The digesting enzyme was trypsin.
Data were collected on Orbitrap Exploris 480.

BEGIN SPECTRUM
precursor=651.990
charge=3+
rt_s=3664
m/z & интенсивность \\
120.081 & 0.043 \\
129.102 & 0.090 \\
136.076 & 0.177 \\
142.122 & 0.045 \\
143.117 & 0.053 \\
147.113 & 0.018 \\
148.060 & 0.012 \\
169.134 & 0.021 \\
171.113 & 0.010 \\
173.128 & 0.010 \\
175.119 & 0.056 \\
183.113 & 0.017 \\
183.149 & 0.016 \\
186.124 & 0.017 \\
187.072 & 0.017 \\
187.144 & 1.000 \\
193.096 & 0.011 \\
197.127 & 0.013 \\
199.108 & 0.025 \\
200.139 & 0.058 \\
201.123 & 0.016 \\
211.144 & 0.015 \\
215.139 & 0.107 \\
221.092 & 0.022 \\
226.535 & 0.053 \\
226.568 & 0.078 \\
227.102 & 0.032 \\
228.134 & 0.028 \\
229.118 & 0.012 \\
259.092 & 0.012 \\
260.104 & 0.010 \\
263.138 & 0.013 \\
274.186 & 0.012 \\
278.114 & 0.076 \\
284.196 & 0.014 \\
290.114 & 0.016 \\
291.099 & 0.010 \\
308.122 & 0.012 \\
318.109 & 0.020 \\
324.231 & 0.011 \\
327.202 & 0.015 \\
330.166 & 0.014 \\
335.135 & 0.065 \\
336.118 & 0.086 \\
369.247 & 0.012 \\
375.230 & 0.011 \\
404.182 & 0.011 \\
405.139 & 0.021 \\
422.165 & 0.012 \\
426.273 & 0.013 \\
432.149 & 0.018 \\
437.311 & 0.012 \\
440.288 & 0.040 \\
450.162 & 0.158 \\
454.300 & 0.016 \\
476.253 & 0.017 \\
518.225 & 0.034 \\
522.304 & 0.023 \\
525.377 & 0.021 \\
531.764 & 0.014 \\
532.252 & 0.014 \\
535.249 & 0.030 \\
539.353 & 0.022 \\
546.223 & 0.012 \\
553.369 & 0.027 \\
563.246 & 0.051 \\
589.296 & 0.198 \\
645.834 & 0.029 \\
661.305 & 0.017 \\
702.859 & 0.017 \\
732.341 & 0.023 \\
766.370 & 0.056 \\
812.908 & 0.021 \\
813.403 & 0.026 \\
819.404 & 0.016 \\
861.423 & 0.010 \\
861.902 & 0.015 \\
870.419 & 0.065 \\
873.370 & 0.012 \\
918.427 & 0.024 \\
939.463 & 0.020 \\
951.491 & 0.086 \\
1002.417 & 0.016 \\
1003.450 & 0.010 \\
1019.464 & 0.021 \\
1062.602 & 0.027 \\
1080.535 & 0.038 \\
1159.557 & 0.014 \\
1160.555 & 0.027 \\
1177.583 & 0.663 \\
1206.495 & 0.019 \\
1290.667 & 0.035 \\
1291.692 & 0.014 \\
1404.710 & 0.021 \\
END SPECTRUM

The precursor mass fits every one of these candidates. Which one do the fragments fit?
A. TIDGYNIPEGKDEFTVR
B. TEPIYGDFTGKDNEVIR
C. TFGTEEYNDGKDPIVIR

A, that is, TIDGYNIPEGKDEFTVR. Ion types: b and y; matched: 18 for A, 1 for B and 1 for C.

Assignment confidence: 0.99
Interpreted peaks: y1 (175.119), y2 (274.186), y3 (375.230), y4 (522.304), y6 (766.370), y8 (951.491), y8²⁺ (476.253), y9 (1080.535), y10 (1177.583), y10²⁺ (589.296), y11 (1290.667), y11²⁺ (645.834), y12 (1404.710), y12²⁺ (702.859), y14²⁺ (812.908), y15²⁺ (870.419), b2 (215.139), b3 (330.166), y9-H2O²⁺ (531.764), y9-NH3²⁺ (532.252), y10-NH3 (1160.555), y15-NH3²⁺ (861.902), b2-H2O (197.127), a2 (187.144), internal-TV-CO (173.128), internal-TV-H2O (183.113), internal-IP-CO (183.149), internal-GK (186.124), internal-EG (187.072), internal-GY-CO (193.096), internal-PE-CO (199.108), internal-NI-CO (200.139), internal-TV (201.123), internal-IP (211.144), internal-GY (221.092), internal-PE (227.102), internal-NI (228.134), internal-ID (229.118), internal-YN (278.114), internal-GYN (335.135), internal-DGY (336.118), internal-DGYN (450.162), imm(F) (120.081), imm(Y) (136.076), y14²⁺ 13C (813.403)